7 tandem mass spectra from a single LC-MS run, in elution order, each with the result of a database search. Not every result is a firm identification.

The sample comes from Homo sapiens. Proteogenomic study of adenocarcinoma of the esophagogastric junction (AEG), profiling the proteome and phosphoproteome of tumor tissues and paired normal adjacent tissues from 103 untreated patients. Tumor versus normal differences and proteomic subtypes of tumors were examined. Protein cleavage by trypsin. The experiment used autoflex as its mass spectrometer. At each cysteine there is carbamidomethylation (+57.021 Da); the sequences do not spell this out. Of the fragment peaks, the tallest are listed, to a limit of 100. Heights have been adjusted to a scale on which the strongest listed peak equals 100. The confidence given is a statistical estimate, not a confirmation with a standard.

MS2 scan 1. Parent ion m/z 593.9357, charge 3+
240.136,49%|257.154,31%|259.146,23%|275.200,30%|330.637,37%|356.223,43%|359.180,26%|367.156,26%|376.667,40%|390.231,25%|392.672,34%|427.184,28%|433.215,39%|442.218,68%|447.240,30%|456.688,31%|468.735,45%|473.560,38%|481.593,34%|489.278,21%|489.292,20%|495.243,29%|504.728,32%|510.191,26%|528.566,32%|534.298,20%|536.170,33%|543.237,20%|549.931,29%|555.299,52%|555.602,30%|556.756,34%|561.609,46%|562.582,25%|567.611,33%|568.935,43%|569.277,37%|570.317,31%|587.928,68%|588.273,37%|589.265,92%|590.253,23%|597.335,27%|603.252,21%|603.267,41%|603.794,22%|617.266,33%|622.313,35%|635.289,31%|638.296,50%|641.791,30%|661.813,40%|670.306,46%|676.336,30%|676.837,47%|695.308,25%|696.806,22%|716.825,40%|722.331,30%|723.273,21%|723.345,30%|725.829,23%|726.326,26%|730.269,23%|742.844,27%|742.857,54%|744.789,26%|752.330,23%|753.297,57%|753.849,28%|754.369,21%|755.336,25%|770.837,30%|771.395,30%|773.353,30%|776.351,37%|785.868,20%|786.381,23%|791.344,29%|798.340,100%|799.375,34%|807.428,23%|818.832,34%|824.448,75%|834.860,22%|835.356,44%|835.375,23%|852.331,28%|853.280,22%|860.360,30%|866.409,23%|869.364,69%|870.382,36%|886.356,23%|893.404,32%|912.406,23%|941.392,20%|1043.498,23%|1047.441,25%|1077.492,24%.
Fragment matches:
390.231	y3
755.336	y6
869.364	y7
770.837	y12++
240.136	b2
798.340	b6
556.756	b9++
753.297	b12++
570.317	y5-H3PO4
771.395	y7-H3PO4
359.180	b3-H2O
893.404	b7-H2O
504.728	b8-NH3++
744.789	b12-NH3++
587.928	precursor-H2O+++
Proposed peptides:
1) [Gln->pyro-Glu]-QKHEYELNST[Phospho]PDKK - 0.90
2) [Gln->pyro-Glu]-QKHEYELNS[Phospho]TPDKK - 0.05
Precursor error: -1.3 ppm; Protein: Protein TASOR (TASOR, Q9UK61); Measured neutral mass: 1778.785 Da

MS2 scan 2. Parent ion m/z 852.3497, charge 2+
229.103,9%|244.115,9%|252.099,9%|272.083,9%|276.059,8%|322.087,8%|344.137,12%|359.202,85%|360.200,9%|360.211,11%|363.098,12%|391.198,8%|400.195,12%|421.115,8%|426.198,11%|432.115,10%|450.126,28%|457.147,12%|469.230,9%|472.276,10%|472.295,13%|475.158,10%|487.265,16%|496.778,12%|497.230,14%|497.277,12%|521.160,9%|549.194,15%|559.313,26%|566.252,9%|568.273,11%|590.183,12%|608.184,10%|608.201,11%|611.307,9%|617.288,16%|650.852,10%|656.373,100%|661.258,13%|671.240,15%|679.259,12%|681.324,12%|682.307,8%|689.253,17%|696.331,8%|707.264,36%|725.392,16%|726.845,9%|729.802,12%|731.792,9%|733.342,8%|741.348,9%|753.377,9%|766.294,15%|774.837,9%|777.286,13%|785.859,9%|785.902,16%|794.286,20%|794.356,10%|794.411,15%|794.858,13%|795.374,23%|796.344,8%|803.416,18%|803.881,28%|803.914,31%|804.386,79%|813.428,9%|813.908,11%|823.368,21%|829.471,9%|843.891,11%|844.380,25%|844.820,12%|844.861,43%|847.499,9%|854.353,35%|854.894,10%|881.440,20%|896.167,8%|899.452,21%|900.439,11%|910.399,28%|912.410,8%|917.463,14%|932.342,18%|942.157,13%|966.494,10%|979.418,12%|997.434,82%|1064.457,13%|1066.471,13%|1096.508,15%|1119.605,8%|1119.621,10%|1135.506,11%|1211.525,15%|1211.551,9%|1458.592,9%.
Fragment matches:
359.202	y3
472.295	y4
559.313	y5
656.373	y6
823.368	y7
910.399	y8
997.434	y9
1096.508	y10
1211.525	y11
1458.592	y13
729.802	y13++
608.201	b6
707.264	b7
794.286	b8
725.392	y7-H3PO4
899.452	y9-H3PO4
979.418	y9-H2O
475.158	b5-H2O
590.183	b6-H2O
689.253	b7-H2O
363.098	int SCD
450.126	int SSCD
Proposed peptides:
1) SASSCDVSSS[Phospho]PSLPSR - 0.98
Precursor error: -1.2 ppm; Protein: GATOR1 complex protein DEPDC5 (DEPDC5, O75140); Measured neutral mass: 1702.685 Da

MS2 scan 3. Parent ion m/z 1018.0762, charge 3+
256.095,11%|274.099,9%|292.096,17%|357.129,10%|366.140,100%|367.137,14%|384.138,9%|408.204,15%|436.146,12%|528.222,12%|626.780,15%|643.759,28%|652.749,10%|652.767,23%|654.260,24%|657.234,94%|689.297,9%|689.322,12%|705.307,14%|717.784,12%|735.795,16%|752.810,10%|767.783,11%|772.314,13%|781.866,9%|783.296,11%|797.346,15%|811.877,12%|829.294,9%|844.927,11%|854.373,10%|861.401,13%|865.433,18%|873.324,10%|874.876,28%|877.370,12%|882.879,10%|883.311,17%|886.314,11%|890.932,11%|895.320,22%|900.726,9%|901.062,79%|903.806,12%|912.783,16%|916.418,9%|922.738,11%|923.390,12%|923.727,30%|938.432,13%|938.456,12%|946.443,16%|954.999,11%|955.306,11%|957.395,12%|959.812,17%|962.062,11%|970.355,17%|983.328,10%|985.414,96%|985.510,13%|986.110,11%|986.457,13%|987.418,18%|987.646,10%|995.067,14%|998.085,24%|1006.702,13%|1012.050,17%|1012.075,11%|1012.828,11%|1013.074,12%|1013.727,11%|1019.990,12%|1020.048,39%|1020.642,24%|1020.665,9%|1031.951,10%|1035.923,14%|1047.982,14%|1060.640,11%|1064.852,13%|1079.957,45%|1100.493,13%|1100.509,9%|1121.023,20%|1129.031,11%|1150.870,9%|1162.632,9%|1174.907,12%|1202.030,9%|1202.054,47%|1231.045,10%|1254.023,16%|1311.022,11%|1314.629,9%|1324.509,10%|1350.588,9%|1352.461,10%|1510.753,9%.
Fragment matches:
274.099	b3
643.759	y10-H3PO4++
783.296	y12-H2O++
883.311	y14-H2O++
256.095	b3-H2O
797.346	b8-H2O
985.414	precursor-H3PO4+++
1012.075	precursor-H2O+++
Proposed peptides:
1) ADSPPPSYPTQQAEQAPNT[Phospho]CECHVCK - 0.20
2) ADSPPPS[Phospho]YPTQQAEQAPNTCECHVCK - 0.15
3) ADS[Phospho]PPPSYPTQQAEQAPNTCECHVCK - 0.15
4) ADSPPPSY[Phospho]PTQQAEQAPNTCECHVCK - 0.05
5) anything else - 0.45
Measured neutral mass: 3051.207 Da

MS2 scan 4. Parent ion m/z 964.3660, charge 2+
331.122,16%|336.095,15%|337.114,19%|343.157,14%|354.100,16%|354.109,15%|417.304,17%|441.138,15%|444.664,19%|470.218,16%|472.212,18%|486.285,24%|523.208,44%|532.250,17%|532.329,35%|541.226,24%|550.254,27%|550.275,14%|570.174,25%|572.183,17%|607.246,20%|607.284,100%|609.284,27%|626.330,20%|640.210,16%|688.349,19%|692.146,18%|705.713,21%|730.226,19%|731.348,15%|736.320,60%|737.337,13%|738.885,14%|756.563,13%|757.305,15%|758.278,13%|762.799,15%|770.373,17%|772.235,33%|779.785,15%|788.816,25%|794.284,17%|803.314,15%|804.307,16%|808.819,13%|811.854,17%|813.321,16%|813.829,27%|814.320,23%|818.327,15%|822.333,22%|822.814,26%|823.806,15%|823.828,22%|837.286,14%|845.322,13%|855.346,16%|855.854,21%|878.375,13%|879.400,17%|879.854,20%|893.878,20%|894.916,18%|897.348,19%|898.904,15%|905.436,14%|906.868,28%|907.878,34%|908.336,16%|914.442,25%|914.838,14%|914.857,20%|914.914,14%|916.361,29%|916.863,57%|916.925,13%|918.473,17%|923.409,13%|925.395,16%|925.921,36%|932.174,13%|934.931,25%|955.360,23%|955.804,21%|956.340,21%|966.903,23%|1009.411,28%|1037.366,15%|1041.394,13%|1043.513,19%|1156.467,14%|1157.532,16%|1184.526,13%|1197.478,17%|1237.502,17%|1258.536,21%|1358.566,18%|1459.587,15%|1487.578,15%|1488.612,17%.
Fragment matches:
550.275	y5
607.284	y6
736.320	y7
1009.411	y10
1358.566	y13
1487.578	y14
914.838	y17++
354.109	b3
441.138	b4
570.174	b5
772.235	b7
532.250	y5-H2O
822.333	y16-H2O++
822.814	y16-NH3++
336.095	b3-H2O
343.157	b4-H3PO4
472.212	b5-H3PO4
955.360	precursor-H2O++
Proposed peptides:
1) VS[Phospho]SSESDFSDAEGGMQSK - 0.35
2) VSSS[Phospho]ESDFSDAEGGMQSK - 0.30
3) VSS[Phospho]SESDFSDAEGGMQSK - 0.30
4) VSSSES[Phospho]DFSDAEGGMQSK - 0.05
Protein: HEAT repeat-containing protein 6 (HEATR6, Q6AI08); Measured neutral mass: 1926.717 Da

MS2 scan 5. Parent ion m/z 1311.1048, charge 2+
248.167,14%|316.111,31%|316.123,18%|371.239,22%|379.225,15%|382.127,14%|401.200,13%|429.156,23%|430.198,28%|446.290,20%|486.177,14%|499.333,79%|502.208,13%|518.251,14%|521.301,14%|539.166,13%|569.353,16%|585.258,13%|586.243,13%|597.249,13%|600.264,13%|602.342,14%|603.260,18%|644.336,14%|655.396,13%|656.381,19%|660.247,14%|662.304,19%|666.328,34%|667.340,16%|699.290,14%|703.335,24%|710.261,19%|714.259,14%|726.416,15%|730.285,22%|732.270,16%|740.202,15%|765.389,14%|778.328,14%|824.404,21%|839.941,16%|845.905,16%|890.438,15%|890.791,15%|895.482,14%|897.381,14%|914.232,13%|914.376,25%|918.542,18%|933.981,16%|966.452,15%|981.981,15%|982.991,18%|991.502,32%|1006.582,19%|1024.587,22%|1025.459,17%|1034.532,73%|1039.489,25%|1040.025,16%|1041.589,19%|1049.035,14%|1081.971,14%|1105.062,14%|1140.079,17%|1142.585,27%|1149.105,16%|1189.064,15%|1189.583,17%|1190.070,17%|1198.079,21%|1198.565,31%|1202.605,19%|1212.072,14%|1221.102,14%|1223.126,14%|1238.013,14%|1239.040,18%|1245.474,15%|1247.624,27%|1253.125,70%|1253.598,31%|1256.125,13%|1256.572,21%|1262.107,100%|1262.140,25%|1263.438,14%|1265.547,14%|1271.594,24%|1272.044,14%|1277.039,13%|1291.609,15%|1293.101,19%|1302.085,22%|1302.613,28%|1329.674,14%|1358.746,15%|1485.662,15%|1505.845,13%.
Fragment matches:
499.333	y4
666.328	y5
824.404	y7
1034.532	y9
1329.674	y12
981.981	y19++
1039.489	y20++
1189.064	y23++
316.111	b3
655.396	y6-H3PO4
726.416	y7-H3PO4
839.941	y17-H3PO4++
1140.079	y23-H3PO4++
914.376	b9-H2O
1262.107	precursor-H3PO4++
1302.085	precursor-H2O++
Proposed peptides:
1) EDALDDSVSSSSVHASPLASS[Phospho]PVRK - 0.90
Precursor error: -2.6 ppm; Measured neutral mass: 2620.195 Da

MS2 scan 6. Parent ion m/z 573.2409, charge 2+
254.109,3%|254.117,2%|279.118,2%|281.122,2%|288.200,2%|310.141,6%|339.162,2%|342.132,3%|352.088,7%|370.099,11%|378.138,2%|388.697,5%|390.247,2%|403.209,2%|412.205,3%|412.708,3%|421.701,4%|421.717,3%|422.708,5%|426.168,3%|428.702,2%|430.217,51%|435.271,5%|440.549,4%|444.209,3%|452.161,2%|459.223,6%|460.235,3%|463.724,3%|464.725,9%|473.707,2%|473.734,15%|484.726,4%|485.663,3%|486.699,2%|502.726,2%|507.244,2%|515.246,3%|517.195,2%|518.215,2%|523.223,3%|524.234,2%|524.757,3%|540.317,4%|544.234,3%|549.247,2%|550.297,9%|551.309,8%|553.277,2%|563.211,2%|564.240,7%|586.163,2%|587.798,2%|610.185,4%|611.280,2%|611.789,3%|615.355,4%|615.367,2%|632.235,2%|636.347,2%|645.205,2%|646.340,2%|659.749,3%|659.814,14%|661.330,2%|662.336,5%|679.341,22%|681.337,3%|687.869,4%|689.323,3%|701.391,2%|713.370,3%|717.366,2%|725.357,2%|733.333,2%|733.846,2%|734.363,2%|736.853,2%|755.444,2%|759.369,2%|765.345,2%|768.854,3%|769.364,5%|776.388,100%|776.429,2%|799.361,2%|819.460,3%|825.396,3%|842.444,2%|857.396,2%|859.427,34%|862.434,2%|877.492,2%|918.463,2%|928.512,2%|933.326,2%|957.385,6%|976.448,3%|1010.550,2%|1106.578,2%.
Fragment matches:
288.200	y2
435.271	y3
550.297	y4
679.341	y5
776.388	y6
388.697	y6++
957.385	y7
370.099	b3
661.330	y5-H2O
759.369	y6-NH3
859.427	y7-H3PO4
430.217	y7-H3PO4++
473.734	y8-H3PO4++
352.088	b3-H2O
564.240	precursor-H2O++
Proposed peptides:
1) TST[Phospho]PEDFIR - 0.99
Precursor error: -11.3 ppm; Protein: Talin-1 (TLN1, Q9Y490); Measured neutral mass: 1144.467 Da

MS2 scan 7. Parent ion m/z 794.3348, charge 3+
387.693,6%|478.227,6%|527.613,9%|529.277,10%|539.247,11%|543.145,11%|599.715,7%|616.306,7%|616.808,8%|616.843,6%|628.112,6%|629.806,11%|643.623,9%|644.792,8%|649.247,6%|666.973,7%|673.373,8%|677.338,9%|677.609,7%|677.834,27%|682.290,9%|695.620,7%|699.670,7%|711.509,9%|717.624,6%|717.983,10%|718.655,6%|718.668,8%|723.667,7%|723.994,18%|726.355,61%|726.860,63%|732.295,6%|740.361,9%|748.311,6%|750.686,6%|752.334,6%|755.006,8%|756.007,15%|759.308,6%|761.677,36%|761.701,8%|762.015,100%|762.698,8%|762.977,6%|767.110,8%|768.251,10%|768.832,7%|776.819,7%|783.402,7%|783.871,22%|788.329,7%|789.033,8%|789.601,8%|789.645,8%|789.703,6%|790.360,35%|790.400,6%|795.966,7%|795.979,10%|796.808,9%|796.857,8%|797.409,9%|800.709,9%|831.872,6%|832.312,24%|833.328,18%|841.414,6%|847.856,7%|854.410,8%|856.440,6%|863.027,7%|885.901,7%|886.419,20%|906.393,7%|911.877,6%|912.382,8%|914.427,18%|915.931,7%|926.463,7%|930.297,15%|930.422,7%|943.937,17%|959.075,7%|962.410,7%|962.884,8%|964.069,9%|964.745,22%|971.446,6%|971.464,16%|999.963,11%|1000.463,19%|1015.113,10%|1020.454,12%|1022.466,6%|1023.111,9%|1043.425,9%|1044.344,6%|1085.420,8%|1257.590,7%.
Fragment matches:
926.463	y8
1257.590	y11
677.834	y12++
726.355	y13++
783.871	y14++
914.427	y17++
971.446	y19++
999.963	y20++
930.297	b11
796.808	b17++
832.312	b11-H3PO4
761.677	precursor-H3PO4+++
788.329	precursor-H2O+++
726.860	y13++ isotope
1000.463	y20++ isotope
Proposed peptides:
1) GGS[Phospho]TGGGGGFDPPPAYHEVVDAEK - 0.65
2) GGST[Phospho]GGGGGFDPPPAYHEVVDAEK - 0.25
Protein: Ubiquitin carboxyl-terminal hydrolase 24 (USP24, Q9UPU5); Measured neutral mass: 2379.983 Da